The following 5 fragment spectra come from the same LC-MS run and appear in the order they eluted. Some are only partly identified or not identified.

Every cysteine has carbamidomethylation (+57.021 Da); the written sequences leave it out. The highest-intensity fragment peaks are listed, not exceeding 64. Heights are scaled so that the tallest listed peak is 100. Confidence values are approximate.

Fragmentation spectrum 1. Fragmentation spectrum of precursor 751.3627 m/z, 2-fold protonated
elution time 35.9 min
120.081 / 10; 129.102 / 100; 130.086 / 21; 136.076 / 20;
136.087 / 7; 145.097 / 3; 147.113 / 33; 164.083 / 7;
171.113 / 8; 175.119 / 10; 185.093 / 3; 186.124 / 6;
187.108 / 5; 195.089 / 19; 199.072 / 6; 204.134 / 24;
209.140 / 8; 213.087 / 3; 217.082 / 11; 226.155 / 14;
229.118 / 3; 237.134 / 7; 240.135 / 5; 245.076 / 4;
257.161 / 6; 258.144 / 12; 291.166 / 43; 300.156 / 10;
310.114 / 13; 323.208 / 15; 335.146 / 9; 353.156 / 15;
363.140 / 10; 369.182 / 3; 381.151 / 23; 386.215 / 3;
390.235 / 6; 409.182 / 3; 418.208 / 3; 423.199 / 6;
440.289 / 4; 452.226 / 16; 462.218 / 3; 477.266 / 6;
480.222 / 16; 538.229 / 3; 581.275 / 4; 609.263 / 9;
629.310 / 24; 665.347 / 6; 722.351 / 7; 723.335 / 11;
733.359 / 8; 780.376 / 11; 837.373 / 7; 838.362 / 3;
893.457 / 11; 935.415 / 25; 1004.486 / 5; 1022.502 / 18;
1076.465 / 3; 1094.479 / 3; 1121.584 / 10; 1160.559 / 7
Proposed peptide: KYRGMGSLDAM[Oxidation]EK - 25%
Identified fragments:
y1-H2O	129.102
y1-NH3	130.086
imm. Y	136.076
y1	147.113
y2-H2O	258.144
y6-NH3++	353.156
y3	423.199
y5	609.263
y6	722.351
b7	780.376
b8	893.457

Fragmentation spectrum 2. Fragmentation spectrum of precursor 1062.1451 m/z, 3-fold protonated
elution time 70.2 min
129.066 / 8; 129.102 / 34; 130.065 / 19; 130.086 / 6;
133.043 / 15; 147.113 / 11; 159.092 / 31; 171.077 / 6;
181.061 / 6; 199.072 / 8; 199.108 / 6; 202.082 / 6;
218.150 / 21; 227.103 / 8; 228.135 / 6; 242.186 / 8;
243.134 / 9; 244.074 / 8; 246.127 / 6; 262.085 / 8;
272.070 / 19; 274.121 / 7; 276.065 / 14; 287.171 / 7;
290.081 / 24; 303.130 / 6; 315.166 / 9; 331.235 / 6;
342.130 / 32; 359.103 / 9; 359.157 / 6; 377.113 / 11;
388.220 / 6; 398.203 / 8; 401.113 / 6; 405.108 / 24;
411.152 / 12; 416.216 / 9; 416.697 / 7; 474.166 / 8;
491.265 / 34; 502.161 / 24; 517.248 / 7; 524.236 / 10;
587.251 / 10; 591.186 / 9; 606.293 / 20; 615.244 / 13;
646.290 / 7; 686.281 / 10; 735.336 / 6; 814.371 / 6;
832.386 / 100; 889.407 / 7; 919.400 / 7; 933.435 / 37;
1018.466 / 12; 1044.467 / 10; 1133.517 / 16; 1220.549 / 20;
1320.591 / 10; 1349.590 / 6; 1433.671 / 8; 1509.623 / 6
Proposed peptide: LKCDEWSVTSGGLIECESAETPEDCIAK - 99%
Mods: only the fixed ones; Calculated monoisotopic mass: 3183.4046 Da; Backbone bonds with an ion: 19 of 27
Identified fragments:
y1-H2O	129.102
y1-NH3	130.086
imm. C(cam)	133.043
y1	147.113
imm. W	159.092
int. TP	199.108
int. SGG	202.082
y2	218.150
int. PE	227.103
int. GGL	228.135
b2	242.186
int. IE	243.134
int. EC-CO	262.085
int. EC-H2O	272.070
int. WS	274.121
int. CD	276.065
int. EC	290.081
int. TSGG	303.130
int. SGGL	315.166
y3	331.235
int. PED	342.130
int. CES-H2O	359.103
int. CES	377.113
int. CDE	405.108
y7++	416.697
y4	491.265
int. PEDC	502.161
b4	517.248
int. CDEW	591.186
y5	606.293
int. PEDCI	615.244
b5	646.290
int. PEDCIA	686.281
y6	735.336
y7	832.386
b7	919.400
y8	933.435
b8	1018.466
y9-H2O	1044.467
y10	1133.517
y11	1220.549
b12	1320.591
y12	1349.590
b13	1433.671
y13	1509.623

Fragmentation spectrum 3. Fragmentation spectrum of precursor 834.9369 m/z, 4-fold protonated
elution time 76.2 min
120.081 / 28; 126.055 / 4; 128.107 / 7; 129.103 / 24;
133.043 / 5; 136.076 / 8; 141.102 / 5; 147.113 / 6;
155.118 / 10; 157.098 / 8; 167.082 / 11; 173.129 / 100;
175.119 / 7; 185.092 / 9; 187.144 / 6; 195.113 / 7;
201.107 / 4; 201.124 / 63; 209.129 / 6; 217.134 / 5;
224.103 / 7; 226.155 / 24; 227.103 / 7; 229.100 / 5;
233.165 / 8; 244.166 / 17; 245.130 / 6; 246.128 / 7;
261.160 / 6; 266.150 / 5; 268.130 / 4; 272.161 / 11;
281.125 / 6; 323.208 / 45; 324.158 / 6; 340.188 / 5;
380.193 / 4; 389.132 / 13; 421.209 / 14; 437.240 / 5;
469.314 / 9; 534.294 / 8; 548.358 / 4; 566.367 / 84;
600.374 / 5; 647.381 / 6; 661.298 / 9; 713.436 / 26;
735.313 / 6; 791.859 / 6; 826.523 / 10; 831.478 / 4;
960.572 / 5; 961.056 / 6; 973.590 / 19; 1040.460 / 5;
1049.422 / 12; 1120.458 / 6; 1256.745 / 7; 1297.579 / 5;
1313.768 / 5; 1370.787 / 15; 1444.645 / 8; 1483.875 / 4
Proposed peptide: TVAPSTCSKPMCPPPELLGGPSVFIFPPKPK - 90%
Mods: only the fixed ones; Calculated monoisotopic mass: 3335.7120 Da; Backbone bonds with an ion: 13 of 30
Identified fragments:
imm. F	120.081
y1-H2O	129.103
imm. C(cam)	133.043
y1	147.113
int. PS-CO	157.098
int. PS-H2O	167.082
a2	173.129
int. PS	185.092
int. PP	195.113
int. PM-CO	201.107
b2	201.124
int. FP-CO	217.134
y2-H2O	226.155
int. PE	227.103
int. PM	229.100
int. FI-CO	233.165
y2	244.166
int. FP	245.130
int. FI	261.160
b3	272.161
int. PPK	323.208
int. PPE	324.158
int. PEL	340.188
int. PMC	389.132
int. PPPE	421.209
int. PPEL	437.240
y4	469.314
int. PPPEL	534.294
y5	566.367
int. PPPELL	647.381
int. PSTCSK	661.298
y6	713.436
y7	826.523
y8	973.590
y11	1256.745
y12	1313.768
y13	1370.787
y14	1483.875

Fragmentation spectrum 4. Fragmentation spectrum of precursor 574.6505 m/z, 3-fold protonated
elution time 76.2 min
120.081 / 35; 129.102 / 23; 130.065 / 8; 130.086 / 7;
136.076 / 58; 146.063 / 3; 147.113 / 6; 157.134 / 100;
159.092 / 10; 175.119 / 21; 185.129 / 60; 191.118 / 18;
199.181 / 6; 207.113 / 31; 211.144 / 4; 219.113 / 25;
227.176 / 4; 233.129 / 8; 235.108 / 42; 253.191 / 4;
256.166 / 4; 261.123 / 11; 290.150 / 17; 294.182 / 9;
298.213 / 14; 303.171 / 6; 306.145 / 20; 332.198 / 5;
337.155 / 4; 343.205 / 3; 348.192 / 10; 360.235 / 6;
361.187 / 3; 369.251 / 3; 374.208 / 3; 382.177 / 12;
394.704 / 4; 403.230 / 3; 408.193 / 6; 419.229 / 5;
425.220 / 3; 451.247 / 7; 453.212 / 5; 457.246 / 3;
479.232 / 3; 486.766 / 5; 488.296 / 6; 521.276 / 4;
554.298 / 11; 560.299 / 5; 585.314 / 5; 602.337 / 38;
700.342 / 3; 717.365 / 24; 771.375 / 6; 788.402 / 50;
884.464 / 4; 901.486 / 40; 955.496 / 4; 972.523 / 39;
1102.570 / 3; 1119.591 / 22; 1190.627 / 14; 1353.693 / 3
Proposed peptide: ALLAYAFALADNQGKR - 99%
Mods: none; Calculated monoisotopic mass: 1720.9261 Da; Backbone bonds with an ion: 13 of 15
Identified fragments:
imm. F	120.081
imm. Y	136.076
a2	157.134
y1	175.119
b2	185.129
int. AF-CO	191.118
int. LL-CO	199.181
int. AY-CO	207.113
int. AF	219.113
int. LL	227.176
int. AY	235.108
int. ALA	256.166
int. AFA	290.150
b3	298.213
int. AYA	306.145
int. FAL	332.198
y3-NH3	343.205
int. LAY	348.192
y3	360.235
b4	369.251
int. YAF	382.177
y7++	394.704
int. LAYA	419.229
y8++	451.247
int. AYAF	453.212
y9++	486.766
y4	488.296
y10++	560.299
y5-NH3	585.314
y5	602.337
y6-NH3	700.342
y6	717.365
y7-NH3	771.375
y7	788.402
y8-NH3	884.464
y8	901.486
y9-NH3	955.496
y9	972.523
y10-NH3	1102.570
y10	1119.591
y11	1190.627
y12	1353.693

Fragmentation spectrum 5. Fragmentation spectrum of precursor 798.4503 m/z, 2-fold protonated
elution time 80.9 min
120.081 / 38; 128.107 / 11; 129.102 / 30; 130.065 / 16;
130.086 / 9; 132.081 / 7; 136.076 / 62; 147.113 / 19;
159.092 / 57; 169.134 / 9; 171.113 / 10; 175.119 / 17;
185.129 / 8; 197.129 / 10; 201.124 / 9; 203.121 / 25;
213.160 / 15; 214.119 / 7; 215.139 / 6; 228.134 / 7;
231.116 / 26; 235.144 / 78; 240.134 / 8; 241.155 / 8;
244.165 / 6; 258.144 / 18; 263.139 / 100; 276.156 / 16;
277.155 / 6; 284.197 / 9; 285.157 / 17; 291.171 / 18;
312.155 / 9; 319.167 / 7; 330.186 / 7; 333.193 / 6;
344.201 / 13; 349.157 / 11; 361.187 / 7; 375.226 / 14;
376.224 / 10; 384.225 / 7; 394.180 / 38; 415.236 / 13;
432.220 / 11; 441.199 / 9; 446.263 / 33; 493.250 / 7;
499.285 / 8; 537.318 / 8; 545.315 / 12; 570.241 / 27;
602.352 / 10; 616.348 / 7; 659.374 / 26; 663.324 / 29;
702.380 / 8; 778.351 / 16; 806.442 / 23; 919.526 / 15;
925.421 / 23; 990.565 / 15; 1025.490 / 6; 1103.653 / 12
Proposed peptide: YVIYIERVQREK - 75%
Identified fragments:
y1-H2O	129.102
y1-NH3	130.086
imm. Y	136.076
y1	147.113
a2	235.144
y2-H2O	258.144
b2	263.139
y2	276.156
b3	376.224

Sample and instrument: The peptides result from digestion with trypsin. The peptide ions were fragmented by HCD; the mass spectrometer was Q Exactive.